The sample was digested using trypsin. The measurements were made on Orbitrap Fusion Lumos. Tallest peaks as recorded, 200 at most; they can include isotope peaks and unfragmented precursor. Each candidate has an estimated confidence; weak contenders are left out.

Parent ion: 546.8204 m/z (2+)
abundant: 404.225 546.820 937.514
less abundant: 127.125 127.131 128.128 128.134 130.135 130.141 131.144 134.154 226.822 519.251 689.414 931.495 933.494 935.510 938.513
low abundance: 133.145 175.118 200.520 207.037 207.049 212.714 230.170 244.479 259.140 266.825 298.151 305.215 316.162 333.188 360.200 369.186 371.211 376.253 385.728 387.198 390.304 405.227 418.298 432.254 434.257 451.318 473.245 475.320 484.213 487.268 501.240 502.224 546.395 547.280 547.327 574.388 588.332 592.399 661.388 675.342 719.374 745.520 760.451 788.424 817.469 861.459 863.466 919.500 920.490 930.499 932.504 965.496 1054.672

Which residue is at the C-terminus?
Arginine, symbol R.

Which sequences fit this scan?
(+304.21)-LGVN(+0.98)AGTR [near certain, 99%]

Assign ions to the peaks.
546.820 precursor^2, 404.225 y4, 128.128 tag reporter, 131.144 tag reporter, 127.125 tag reporter, 689.414 b4, 127.131 tag reporter, 130.135 tag reporter, 128.134 tag reporter, 134.154 tag reporter, 130.141 tag reporter, 519.251 y5, 418.298 b1, 175.118 y1, 133.145 tag reporter, 574.388 b3, 475.320 b2, 259.140 y2-17, 501.240 y5-18, 387.198 y4-17, 502.224 y5-17, 760.451 b5, 675.342 y7, 405.227 y4 isotope, 316.162 y3-17, 305.215 intact tag, 390.304 a1, 817.469 b6, 333.188 y3

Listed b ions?
b1, b2, b3, b4, b5 and b6.

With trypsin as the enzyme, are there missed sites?
None.